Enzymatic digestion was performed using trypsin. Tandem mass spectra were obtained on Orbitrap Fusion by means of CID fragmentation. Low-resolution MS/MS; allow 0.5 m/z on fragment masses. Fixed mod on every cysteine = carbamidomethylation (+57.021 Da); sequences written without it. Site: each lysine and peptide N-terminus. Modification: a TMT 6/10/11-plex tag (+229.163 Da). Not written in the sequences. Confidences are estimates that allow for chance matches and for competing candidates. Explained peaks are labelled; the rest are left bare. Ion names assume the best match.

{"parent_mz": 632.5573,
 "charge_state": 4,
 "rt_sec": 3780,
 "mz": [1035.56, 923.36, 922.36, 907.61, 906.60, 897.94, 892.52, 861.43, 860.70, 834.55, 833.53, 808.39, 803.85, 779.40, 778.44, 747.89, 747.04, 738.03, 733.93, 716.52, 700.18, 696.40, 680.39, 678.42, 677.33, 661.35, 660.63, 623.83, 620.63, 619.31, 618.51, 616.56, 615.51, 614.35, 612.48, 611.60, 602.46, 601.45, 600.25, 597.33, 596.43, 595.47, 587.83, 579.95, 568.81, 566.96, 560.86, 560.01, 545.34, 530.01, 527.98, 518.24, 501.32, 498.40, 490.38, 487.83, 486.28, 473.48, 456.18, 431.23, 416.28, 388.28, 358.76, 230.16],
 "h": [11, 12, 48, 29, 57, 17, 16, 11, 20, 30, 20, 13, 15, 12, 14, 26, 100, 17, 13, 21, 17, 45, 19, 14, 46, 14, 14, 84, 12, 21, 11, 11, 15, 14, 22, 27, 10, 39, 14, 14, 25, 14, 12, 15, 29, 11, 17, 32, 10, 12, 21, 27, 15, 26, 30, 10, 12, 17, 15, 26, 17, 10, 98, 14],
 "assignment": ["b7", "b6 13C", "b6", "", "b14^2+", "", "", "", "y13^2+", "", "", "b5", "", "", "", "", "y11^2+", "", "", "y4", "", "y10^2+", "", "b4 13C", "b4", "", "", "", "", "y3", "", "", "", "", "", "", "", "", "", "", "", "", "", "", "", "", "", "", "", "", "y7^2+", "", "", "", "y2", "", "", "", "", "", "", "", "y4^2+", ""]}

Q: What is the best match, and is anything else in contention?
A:
- CTADMNITAEHSNHPENK, 0.99

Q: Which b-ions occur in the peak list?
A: b4, b5, b6, b7 and b14.

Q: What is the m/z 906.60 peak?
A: m/z 906.60 represents b14^2+, namely the first 14 residues (CTADMNITAEHSNH), charge 2+.

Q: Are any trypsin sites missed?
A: It has none.